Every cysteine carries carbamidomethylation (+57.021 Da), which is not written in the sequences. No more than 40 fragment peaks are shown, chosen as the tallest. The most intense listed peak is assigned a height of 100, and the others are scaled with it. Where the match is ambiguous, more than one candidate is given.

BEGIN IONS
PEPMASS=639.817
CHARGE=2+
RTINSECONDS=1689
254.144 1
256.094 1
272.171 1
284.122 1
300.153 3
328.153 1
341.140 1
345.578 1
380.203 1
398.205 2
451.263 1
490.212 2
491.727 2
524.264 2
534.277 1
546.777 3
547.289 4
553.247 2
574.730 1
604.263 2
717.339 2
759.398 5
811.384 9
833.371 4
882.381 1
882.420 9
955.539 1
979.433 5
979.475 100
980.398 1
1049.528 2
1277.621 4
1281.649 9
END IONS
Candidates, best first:
- ADIPAGDYTLDK - high, 90%
Chemical formula: C56H87N13O21 | Calculated monoisotopic mass: 1277.6139 Da | Intensity explained: 67% | Protein match: YceI-like domain protein (CCNA_02692, A0A0H3CB88) | Order taken from the database: A1-D2, G6-K12
Identified fragments: b3 300.153, y10²⁺ 546.777, y7 811.384, y8 882.420, y9 979.475

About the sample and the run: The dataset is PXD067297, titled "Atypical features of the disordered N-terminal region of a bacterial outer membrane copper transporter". The analysed material came from Caulobacter vibrioides NA1000. Conditions of this sample: strain: NA1000; medium: PYE. Proteolysis was carried out with trypsin. Instrument used: timsTOF Pro.